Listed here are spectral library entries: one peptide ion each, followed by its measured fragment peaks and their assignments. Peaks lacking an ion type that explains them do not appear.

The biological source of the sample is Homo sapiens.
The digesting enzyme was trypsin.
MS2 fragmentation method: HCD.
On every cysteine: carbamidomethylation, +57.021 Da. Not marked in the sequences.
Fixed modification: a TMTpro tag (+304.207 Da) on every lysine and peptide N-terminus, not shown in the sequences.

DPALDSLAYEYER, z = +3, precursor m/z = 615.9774
> 112.087 | 2 R-NH3 immonium
> 136.075 | 27 Y immonium
> 141.102 | 1 int PA-CO
> 157.133 | 2 int AL-CO
> 158.092 | 4 y1-NH3+
> 169.097 | 2 int PA
> 173.128 | 8 int SL-CO
> 175.071 | 1 int DS-CO
> 175.119 | 24 y1+
> 185.055 | 2 int DS-H2O
> 185.128 | 1 int AL
> 201.123 | 5 int SL
> 203.066 | 3 int DS
> 207.112 | 8 int AY-CO
> 229.118 | 9 int LD
> 235.107 | 6 int AY
> 265.118 | 8 int YE-CO
> 275.103 | 1 int YE-H2O
> 287.134 | 5 y2-NH3+
> 293.113 | 12 int YE
> 298.139 | 9 int LDS-H2O
> 304.161 | 3 y2+
> 305.215 | 7 tag ion
> 316.150 | 3 int LDS
> 364.149 | 4 int AYE
> 392.247 | 2 a1+
> 397.207 | 4 int PALD
> 420.242 | 50 b1+
> 450.198 | 7 y3-NH3+
> 456.176 | 2 int YEY
> 467.224 | 16 y3+
> 517.294 | 19 b2+
> 560.336 | 12 a3+
> 578.258 | 2 y4-H2O+
> 579.244 | 2 y4-NH3+
> 588.331 | 100 b3+
> 596.265 | 16 y4+
> 673.421 | 3 a4+
> 701.415 | 11 b4+
> 742.303 | 2 y5-NH3+
> 759.328 | 42 y5+
> 813.343 | 1 y6-NH3+
> 816.441 | 14 b5+
> 830.365 | 55 y6+
> 875.479 | 2 a6+
> 885.462 | 22 b6-H2O+
> 903.473 | 14 b6+
> 943.450 | 9 y7+
> 1030.480 | 11 y8+
> 1127.492 | 2 y9-H2O+
> 1145.506 | 11 y9+
> 1258.591 | 2 y10+
Confidence: 0.99

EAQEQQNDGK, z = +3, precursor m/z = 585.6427
> 240.098 | 46 int QE-H2O
> 258.109 | 16 int QE
> 305.214 | 28 tag ion
> 434.258 | 87 b1+
> 451.322 | 33 y1+
> 487.285 | 16 b2-H2O+
> 505.296 | 81 b2+
> 508.341 | 60 y2+
> 605.358 | 23 a3+
> 623.368 | 54 y3+
> 633.353 | 100 b3+
> 720.381 | 15 y4-NH3+
> 737.409 | 37 y4+
> 762.394 | 48 b4+
> 848.452 | 12 y5-NH3+
> 890.457 | 19 b5+
Confidence: 0.99

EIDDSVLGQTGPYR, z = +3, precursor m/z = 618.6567
> 112.087 | 2 R-NH3 immonium
> 136.075 | 2 Y immonium
> 143.118 | 1 int LG-CO
> 155.081 | 4 int GP
> 158.092 | 4 y1-NH3+
> 171.112 | 3 int LG
> 175.119 | 15 y1+
> 185.055 | 5 int DS-H2O
> 186.087 | 4 int GQ
> 203.066 | 2 int DS
> 218.121 | 2 y3++
> 229.118 | 2 int ID
> 231.061 | 4 int DD
> 233.128 | 5 int PY-CO
> 256.129 | 2 int TGP
> 261.123 | 2 int PY
> 269.124 | 1 int GQT-H2O
> 287.134 | 2 int GQT
> 299.171 | 2 int LGQ
> 305.215 | 3 tag ion
> 318.144 | 2 int GPY
> 321.155 | 3 y2-NH3+
> 338.182 | 2 y2+
> 344.144 | 2 int IDD
> 352.179 | 4 y6-H2O++
> 406.263 | 3 a1+
> 418.208 | 11 y3-NH3+
> 434.257 | 31 b1+
> 435.233 | 8 y3+
> 475.229 | 11 y4-NH3+
> 492.255 | 28 y4+
> 519.346 | 3 a2+
> 529.331 | 3 b2-H2O+
> 547.341 | 22 b2+
> 575.293 | 4 y5-H2O+
> 576.276 | 4 y5-NH3+
> 593.303 | 27 y5+
> 644.358 | 2 b3-H2O+
> 662.368 | 24 b3+
> 703.350 | 3 y6-H2O+
> 704.335 | 5 y6-NH3+
> 721.361 | 14 y6+
> 759.383 | 2 b4-H2O+
> 760.372 | 9 y7-H2O+
> 761.356 | 11 y7-NH3+
> 777.394 | 55 b4+
> 778.382 | 100 y7+
> 836.432 | 9 a5+
> 846.416 | 58 b5-H2O+
> 864.426 | 75 b5+
> 873.456 | 5 y8-H2O+
> 874.445 | 5 y8-NH3+
> 891.466 | 52 y8+
> 935.500 | 11 a6+
> 945.484 | 10 b6-H2O+
> 963.495 | 24 b6+
> 990.533 | 4 y9+
> 1076.581 | 2 b7+
> 1077.571 | 2 y10+
Confidence: 0.99

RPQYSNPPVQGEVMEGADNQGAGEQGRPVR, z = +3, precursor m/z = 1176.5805
> 112.087 | 5 R-NH3 immonium
> 175.118 | 38 y1+
> 356.713 | 13 y6++
> 371.239 | 29 y3+
> 422.240 | 3 int PPVQ
> 461.316 | 22 b1+
> 485.263 | 4 y9++
> 513.773 | 5 y10++
> 525.786 | 8 b6++
> 567.333 | 5 y5-NH3+
> 574.311 | 11 b7++
> 574.813 | 15 b7++ isotope
> 577.799 | 4 y11++
> 578.304 | 4 y11++ isotope
> 608.299 | 5 int PPVQGE
> 626.313 | 7 y12-NH3++
> 626.812 | 11 y12-NH3++ isotope
> 634.823 | 88 y12++
> 635.325 | 100 y12++ isotope
> 669.401 | 3 b3-NH3+
> 672.370 | 6 b9++
> 692.337 | 3 y13++
> 695.393 | 5 y6-NH3+
> 712.417 | 6 y6+
> 736.401 | 8 b10++
> 736.901 | 9 b10++ isotope
> 756.365 | 19 y15++
> 756.866 | 24 y15++ isotope
> 764.910 | 4 b11++
> 765.412 | 5 b11++ isotope
> 829.432 | 14 b12++
> 829.933 | 23 b12++ isotope
> 878.970 | 8 b13++
> 879.467 | 12 b13++ isotope
> 881.455 | 6 y8-NH3+
> 1009.511 | 16 y10-NH3+
> 1022.563 | 7 a6+
> 1026.541 | 3 y10+
> 1033.537 | 9 b6-NH3+
> 1050.562 | 29 b6+
> 1231.079 | 4 y24-NH3++
> 1231.578 | 8 y24-NH3++ isotope
> 1239.584 | 4 y24++
> 1251.611 | 6 b20++
> 1268.637 | 9 y12+
> 1343.743 | 4 b9+
> 1366.646 | 3 y13-NH3+
> 1494.704 | 4 y15-NH3+
> 1657.844 | 4 b12+
> 1658.856 | 6 b12+ isotope
Confidence: 0.99